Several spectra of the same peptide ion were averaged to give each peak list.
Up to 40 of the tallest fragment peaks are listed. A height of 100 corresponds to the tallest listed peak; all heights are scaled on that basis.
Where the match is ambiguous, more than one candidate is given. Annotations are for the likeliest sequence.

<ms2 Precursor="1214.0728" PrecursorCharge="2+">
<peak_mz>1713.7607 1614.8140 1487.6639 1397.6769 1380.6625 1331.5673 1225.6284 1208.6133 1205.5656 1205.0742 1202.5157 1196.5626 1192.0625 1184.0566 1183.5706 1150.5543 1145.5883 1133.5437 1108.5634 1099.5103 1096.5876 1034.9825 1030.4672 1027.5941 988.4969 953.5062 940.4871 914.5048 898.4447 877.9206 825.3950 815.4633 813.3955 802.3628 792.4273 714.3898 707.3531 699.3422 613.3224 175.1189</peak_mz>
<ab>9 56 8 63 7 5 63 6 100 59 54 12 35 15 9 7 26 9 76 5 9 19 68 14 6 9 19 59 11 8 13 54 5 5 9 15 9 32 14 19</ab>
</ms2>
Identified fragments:
  175.1189 y1
  699.3422 y12^2+
  714.3898 y6
  802.3628 b7
  813.3955 y14^2+
  877.9206 y15^2+
  940.4871 y8
  1030.4672 b9
  1034.9825 y18^2+
  1096.5876 y9
  1099.5103 y19^2+
  1202.5157 b11
  1205.0742 prec-H2O^2+
  1205.5656 prec-NH3^2+
  1208.6133 y10-NH3
  1225.6284 y10
  1331.5673 b12
  1380.6625 y12-NH3
  1397.6769 y12
  1487.6639 b13
  1713.7607 b15
Proposed peptides:
* TKEANEEIDGDERPETSHLTR: 99%
Modifications: none
Molecular formula: C98H159N31O41
Calculated mass: 2426.1310 Da
Share of listed intensity explained: 57%
Bonds covered: 10 of 20
Protein match: Dye-decolorizing peroxidase YfeX (yfeX, P76536)
Order not shown by the fragments: T1-K2, A4-E6, I8-D9, G10-D11, P14-E15, T16-T20

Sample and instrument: Sample: Escherichia coli. Ion dissociation was performed by HCD.